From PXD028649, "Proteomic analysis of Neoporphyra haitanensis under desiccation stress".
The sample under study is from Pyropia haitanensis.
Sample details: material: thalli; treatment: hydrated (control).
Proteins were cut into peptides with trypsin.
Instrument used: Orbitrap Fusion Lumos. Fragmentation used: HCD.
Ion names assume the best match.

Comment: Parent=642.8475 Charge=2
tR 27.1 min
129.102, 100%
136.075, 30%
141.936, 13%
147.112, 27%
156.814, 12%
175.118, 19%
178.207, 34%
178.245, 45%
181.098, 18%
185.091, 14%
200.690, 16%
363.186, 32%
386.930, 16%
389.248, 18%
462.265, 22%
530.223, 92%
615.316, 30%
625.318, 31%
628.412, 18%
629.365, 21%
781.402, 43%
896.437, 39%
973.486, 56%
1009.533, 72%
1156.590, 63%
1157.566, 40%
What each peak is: y1 147.11 | y3 363.19 | y4 462.27 | y5 625.32 | y7 781.40 | y8 896.44 | y10 1156.59 | b3 389.25 | b9 1009.53 | y1-H2O 129.10 | immonium Y 136.08
Hits:
* KFLDGVYVSEK: 0.99
Chemical formula: C60H93N13O18 | Theoretical neutral mass: 1283.6762 Da | Error: +3.3 ppm | Backbone bonds with an ion: 8 of 10 | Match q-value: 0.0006 | Source protein: Uncharacterized protein (I4F81_000498, A0ACC3BIV8) | Protein positions: 173-183 | Observed mass: 1283.680 Da | Order taken from the database: F2-L3, G5-V6